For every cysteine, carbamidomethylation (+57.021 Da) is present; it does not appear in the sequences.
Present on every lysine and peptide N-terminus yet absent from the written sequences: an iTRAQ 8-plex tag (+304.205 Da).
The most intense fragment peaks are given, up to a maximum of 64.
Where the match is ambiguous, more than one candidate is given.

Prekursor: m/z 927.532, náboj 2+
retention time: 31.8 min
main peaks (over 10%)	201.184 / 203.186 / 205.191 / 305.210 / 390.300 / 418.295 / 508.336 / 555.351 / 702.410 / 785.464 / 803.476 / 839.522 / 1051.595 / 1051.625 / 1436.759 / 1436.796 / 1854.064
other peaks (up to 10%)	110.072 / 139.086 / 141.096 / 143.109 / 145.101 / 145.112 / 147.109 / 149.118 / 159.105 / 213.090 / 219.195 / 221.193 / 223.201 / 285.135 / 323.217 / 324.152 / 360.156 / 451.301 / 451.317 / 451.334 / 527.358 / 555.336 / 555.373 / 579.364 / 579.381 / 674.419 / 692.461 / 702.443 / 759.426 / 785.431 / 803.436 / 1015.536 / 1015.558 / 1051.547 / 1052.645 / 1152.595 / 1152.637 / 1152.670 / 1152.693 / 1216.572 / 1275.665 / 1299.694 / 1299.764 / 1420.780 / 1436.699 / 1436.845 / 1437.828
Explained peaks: {"451.317": "y1 +K", "508.336": "y2 +G", "579.381": "y3 +A", "692.461": "y4 +L", "839.522": "y5 +F", "1051.595": "y7 +PD", "1152.670": "y8 +T", "1436.796": "y10 +HF", "418.295": "b1 +I", "555.351": "b2 +H", "803.476": "b4 +FT", "1015.558": "b6 +PD", "785.464": "b4-H2O", "390.300": "a1", "527.358": "a2", "674.419": "a3", "1854.064": "precursor", "360.156": "int. PDF", "110.072": "Imm-H", "305.210": "intact tag"}
Plausible peptides: {"IHFTPDFLAGK": 0.90}
Chemical formula: C74[13C]14H136N20[15N]2O21; Calculated monoisotopic mass: 1853.0661 Da; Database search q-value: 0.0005; Protein: Calcium-activated chloride channel regulator 1 (CLCA1, A0ABI7YQI1); Position in protein: 132-142; Species: Felis catus; Neutral mass: 1853.049 Da

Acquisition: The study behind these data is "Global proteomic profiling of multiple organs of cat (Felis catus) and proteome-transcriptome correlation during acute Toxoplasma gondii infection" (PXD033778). Origin (species): Felis catus. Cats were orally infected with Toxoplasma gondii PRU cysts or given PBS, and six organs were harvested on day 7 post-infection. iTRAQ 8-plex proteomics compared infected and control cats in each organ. Sample details: time: 7 days post-infection. Proteins were cut into peptides with trypsin. MS/MS acquired on TripleTOF 5600.